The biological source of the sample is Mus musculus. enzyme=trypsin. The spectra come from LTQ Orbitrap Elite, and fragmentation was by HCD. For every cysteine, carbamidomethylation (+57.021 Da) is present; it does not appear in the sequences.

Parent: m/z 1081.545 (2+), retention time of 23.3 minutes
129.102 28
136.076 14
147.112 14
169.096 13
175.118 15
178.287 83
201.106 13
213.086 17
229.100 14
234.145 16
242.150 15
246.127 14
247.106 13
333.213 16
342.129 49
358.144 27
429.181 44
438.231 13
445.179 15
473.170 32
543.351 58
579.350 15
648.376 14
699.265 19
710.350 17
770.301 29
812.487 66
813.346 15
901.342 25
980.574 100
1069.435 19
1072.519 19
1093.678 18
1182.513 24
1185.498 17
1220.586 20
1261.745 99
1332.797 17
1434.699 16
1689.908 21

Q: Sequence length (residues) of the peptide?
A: The peptide is 21 residues long.

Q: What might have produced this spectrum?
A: MPDEPMEAPALPAPTAPIVSK
Certainty: 98%

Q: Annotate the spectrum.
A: 129.102 y1-H2O, 147.112 y1, 169.096 int(AP), 201.106 a2, 213.086 int(PD), 229.100 b2, 234.145 y2, 333.213 y3, 342.129 int(PDE), 358.144 int(EPM), 429.181 int(PMEA), 438.231 int(PAPTA), 473.170 b4, 543.351 y5, 579.350 int(PTAPIV), 699.265 int(PDEPME), 812.487 y8, 901.342 b8, 980.574 y10, 1069.435 b10, 1182.513 b11, 1261.745 y13, 1332.797 y14, 1689.908 y17

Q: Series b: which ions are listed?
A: b2, b4, b8, b10 and b11.

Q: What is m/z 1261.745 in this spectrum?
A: Peak m/z 1261.745 -> y13: the last 13 residues (PALPAPTAPIVSK), charge 1+.

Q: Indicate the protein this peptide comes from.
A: Bromodomain-containing protein 3 (Brd3, Q8K2F0), residues 414 to 434.

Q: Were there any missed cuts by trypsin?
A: No.